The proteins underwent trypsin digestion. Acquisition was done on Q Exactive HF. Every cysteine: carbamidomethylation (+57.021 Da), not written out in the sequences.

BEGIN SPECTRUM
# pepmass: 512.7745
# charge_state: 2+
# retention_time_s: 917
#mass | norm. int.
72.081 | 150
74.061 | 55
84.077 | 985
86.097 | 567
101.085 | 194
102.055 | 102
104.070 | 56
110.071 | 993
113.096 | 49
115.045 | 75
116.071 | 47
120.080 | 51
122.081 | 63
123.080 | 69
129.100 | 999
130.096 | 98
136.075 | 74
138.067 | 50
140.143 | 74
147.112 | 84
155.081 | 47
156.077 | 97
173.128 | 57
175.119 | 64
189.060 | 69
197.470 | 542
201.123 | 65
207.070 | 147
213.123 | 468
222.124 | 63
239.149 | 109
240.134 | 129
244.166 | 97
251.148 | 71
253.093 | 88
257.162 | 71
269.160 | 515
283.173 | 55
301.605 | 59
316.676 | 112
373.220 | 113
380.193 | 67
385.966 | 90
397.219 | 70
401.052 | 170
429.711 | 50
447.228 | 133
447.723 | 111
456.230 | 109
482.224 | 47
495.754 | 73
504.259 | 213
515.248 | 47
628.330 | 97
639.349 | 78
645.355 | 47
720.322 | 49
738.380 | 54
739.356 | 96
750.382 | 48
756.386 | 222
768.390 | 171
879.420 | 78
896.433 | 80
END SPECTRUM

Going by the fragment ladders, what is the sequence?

The neutral mass is 1023.534 Da for the 2+ precursor at m/z 512.7745.

y series (read from the C-terminus; start 19.018, water plus a proton):
y2 269.160: +250.142 = a gap consistent with H + L/I
y3 397.219: +128.059 = Q
y5 639.349: +242.130 = a gap consistent with E + L/I, or K + N
y6 768.390: +129.041 = E
y7 896.433: +128.043 = Q
Gap between the last y ion and the whole peptide (MH+): 128.11 = K

With a proton (1.007) as the starting point, the b ladder from the N-terminus reads:
b2 257.162: +256.155 = a gap consistent with K + Q
b4 515.248: +258.086 = a gap consistent with E + E
b5 628.330: +113.082 = L/I
b6 756.386: +128.056 = Q
MH+ - H2O - last b ion: 250.15 = a gap consistent with H + L/I

b 515.248 plus y 639.349 differs from the neutral mass plus two protons by 129.05 = E

That gives KQEELQ[gap 250.142]; these steps do not settle the rest. Each L may be isoleucine.

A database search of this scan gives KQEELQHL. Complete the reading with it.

HL weighs 250.143, for the gap of 250.142.
Its calculated mass is 1023.535 Da, and the precursor gives 1023.534.

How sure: 99%
Annotated peaks: y2 +HL (269.160) | y3 +Q (397.219) | y5 +EL (639.349) | y6 +E (768.390) | y7 +Q (896.433) | b2 +KQ (257.162) | b4 +EE (515.248) | b5 +L (628.330) | b6 +Q (756.386) | b7^2 +H (447.228) | y2-H2O (251.148) | y3-NH3 (380.193) | y6-H2O (750.382) | y7-NH3 (879.420) | b2-H2O (239.149) | b2-NH3 (240.134) | b6-H2O (738.380) | b6-NH3 (739.356) | parent-NH3^2 (504.259) | L/I immonium (86.097) | E immonium (102.055) | H immonium (110.071)